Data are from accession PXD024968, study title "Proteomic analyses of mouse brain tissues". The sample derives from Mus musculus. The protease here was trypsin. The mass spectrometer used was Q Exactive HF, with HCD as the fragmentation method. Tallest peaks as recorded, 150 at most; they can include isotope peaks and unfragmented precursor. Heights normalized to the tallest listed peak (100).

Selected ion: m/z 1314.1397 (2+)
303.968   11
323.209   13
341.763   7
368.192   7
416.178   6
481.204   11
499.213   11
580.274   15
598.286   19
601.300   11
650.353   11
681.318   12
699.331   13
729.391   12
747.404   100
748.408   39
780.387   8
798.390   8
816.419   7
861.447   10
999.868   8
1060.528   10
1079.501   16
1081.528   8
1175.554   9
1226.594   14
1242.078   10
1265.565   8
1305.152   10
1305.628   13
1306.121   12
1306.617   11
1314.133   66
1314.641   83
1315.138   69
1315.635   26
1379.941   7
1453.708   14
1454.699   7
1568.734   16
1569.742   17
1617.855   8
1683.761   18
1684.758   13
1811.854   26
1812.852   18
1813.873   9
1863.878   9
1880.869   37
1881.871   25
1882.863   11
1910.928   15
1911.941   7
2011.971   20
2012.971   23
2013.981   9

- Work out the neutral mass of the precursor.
  2626.265 Da [(m/z − 1.00728) × 2].

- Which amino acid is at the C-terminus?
  Lysine [K].

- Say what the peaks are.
  747.40 y6
1314.64 precursor^2+ isotope
1315.14 precursor^2+ 2nd isotope
1314.13 precursor^2+
748.41 y6 isotope
1880.87 b18
1811.85 y15
1315.64 precursor^2+ 3rd isotope
1881.87 b18 isotope
2012.97 y17 isotope
2011.97 y17
598.29 b7-18
1683.76 y14
1812.85 y15 isotope
1569.74 y13 isotope
1568.73 y13
1079.50 y9
1910.93 y16
1453.71 y12
1226.59 y10
1684.76 y14 isotope
699.33 b8-18
323.21 internal PPK
1305.63 precursor-17^2+
1306.12 precursor-17^2+ isotope
729.39 y6-18
499.21 b6-18
601.30 internal PPKYD
1882.86 b18 2nd isotope
1306.62 precursor-17^2+ 2nd isotope
650.35 y5
1305.15 precursor-18^2+
861.45 y7
2013.98 y17 2nd isotope
798.39 b9-18
1454.70 y12 isotope
816.42 b9
1911.94 y16 isotope
416.18 b5

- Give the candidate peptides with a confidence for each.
  TEGGATVTVKDDQVFSMNPPKYDK (prob. 99%)

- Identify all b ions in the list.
  b5, b9 and b18.

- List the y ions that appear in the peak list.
  y5, y6, y7, y9, y10, y12, y13, y14, y15, y16 and y17.

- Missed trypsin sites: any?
  2: after K10 and K21.

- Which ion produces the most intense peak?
  The signal at m/z 747.404 corresponds to y6, namely the last 6 residues (PPKYDK), charge 1+.